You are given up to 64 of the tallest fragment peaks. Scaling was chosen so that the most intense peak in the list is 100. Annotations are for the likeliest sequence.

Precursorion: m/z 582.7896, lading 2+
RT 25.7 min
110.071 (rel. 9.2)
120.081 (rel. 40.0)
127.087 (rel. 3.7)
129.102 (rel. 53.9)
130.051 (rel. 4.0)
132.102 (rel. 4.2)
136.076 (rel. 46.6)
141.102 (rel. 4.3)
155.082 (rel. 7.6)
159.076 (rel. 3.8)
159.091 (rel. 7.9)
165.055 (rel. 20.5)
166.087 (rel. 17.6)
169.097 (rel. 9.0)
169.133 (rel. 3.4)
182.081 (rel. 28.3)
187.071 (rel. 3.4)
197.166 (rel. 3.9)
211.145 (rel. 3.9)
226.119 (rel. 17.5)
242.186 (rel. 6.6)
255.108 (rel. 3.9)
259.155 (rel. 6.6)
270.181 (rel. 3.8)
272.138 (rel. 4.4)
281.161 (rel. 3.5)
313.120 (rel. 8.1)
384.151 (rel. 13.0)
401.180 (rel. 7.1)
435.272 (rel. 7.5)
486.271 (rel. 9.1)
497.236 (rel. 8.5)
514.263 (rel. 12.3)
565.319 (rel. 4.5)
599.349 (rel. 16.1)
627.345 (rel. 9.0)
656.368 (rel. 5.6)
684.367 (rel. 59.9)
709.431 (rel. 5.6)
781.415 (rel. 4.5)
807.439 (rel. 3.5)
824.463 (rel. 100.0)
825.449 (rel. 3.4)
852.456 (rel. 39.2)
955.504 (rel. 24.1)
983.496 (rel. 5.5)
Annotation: 182.08 = y1; 313.12 = y2; 272.14 = b2; 401.18 = b3; 514.26 = b4; 627.35 = b5; 684.37 = b6; 781.42 = b7; 852.46 = b8; 983.50 = b9; 255.11 = b2-NH3; 497.24 = b4-NH3; 599.35 = a5; 656.37 = a6; 824.46 = a8; 955.50 = a9; 226.12 = GPA internal; 136.08 = Y immonium
Leading candidate: DRELIGPAMY
Confidence: 99%
Modified residues: none | Chemical formula: C51H81N13O16S | Calculated monoisotopic mass: 1163.5645 Da | Precursor mass error: +0.1 ppm | Intensity explained: 60% | Bonds covered: 8 of 9 | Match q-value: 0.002

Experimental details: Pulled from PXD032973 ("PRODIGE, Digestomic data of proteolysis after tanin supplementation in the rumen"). Organism of origin: Medicago x varia. The peptides were analyzed without enzymatic digestion.